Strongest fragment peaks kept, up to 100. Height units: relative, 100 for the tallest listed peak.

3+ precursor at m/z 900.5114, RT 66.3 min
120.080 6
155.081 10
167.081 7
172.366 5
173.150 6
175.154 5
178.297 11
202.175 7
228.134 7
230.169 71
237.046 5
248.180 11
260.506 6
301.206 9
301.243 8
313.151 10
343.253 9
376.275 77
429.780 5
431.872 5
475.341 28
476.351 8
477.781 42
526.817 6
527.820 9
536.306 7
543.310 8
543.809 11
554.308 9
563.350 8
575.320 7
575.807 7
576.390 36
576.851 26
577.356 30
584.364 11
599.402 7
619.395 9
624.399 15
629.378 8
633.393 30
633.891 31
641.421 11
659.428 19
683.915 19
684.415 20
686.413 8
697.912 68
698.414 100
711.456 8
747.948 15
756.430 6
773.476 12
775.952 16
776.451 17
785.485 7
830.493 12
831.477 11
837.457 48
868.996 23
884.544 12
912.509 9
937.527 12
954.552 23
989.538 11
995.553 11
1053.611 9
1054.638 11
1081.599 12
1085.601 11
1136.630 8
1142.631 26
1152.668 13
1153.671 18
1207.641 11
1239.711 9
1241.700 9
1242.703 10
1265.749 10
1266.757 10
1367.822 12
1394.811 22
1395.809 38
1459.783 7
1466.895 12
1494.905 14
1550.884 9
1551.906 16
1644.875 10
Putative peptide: (tmt)-AALRPTDVVLEVGPGTGNM(ox)TVK(tmt)
How sure: 0.99
Mass error: +1.1 ppm
Matched intensity: 59%
Cleavages seen: 13 of 21
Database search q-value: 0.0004
Observed mass: 2698.512 Da
Order not shown by the fragments: A2-R4, P5-D7, V12-G13, P14-G15, T16-G17, N18-M19
Identified fragments: cleaved tag (230.169), b1 (301.206), int(GPGT) (313.151), y1 (376.275), y2 (475.341), b7++ (477.781), y9-CH4SO++ (543.310), y9-CH4SO++ iso1 (543.809), y9++ (575.320), y3 (576.390), b9++ (576.851), b9++ iso1 (577.356), b4-NH3 (624.399), b10++ (633.393), b10++ iso1 (633.891), b4 (641.421), y4-CH4SO (659.428), b11++ (697.912), b11++ iso1 (698.414), b13++ (775.952), b13++ iso1 (776.451), y6-CH4SO (830.493), y5 (837.457), b7-NH3 (937.527), b7 (954.552), y7 (995.553), b8 (1053.611), y10-CH4SO (1142.631), y11-CH4SO (1241.700), y11-CH4SO iso1 (1242.703), b11 (1394.811), b13 (1550.884)

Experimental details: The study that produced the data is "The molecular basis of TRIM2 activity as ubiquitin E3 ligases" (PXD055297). Species listed for the study: Homo sapiens and Mus musculus. The sample: method: TMT isobaric labelling, high pH reversed-phase fractionation, nanoLC-MS/MS DDA; fraction: fraction 3. The proteins had been digested by trypsin. MS/MS fragmentation: HCD.